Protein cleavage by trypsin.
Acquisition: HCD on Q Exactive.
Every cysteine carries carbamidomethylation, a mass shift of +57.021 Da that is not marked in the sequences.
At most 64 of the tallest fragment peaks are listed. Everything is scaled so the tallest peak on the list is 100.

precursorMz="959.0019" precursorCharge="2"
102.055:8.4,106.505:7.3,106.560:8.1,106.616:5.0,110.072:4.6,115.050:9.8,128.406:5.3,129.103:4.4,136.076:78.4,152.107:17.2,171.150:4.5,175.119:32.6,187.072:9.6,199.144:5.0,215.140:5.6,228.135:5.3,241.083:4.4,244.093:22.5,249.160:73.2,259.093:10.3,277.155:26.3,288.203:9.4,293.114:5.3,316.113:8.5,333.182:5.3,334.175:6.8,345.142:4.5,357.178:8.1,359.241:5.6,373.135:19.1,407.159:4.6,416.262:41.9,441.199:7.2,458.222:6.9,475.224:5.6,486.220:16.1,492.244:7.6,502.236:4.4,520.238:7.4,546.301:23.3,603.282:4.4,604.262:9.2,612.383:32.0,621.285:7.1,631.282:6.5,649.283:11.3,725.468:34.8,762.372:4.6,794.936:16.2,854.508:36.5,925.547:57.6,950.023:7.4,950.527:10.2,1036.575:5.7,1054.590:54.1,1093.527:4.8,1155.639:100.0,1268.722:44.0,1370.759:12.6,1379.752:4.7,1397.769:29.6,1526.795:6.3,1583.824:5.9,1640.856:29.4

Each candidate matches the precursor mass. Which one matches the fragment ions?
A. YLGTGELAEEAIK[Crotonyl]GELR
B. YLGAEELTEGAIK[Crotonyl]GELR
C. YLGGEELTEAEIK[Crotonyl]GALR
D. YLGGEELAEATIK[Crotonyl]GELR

Final answer: C, YLGGEELTEAEIK[Crotonyl]GALR.

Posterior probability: 99%
Fragment matches: 175.119 -> y_1; 288.203 -> y_2; 359.241 -> y_3; 416.262 -> y_4; 612.383 -> y_5; 725.468 -> y_6; 854.508 -> y_7; 925.547 -> y_8; 1054.590 -> y_9; 1155.639 -> y_10; 1268.722 -> y_11; 1397.769 -> y_12; 1526.795 -> y_13; 1583.824 -> y_14; 1640.856 -> y_15; 277.155 -> b_2; 334.175 -> b_3; 520.238 -> b_5; 649.283 -> b_6; 762.372 -> b_7; 1036.575 -> y_9-H2O; 1379.752 -> y_12-H2O; 249.160 -> a_2; 492.244 -> a_5; 621.285 -> a_6; 115.050 -> GG internal; 187.072 -> GE internal; 215.140 -> LT internal; 228.135 -> LGG internal; 241.083 -> EE-H2O internal; 244.093 -> GGE internal; 259.093 -> EE internal; 316.113 -> GEE internal; 357.178 -> LGGE internal; 373.135 -> GGEE internal; 102.055 -> immonium E; 136.076 -> immonium Y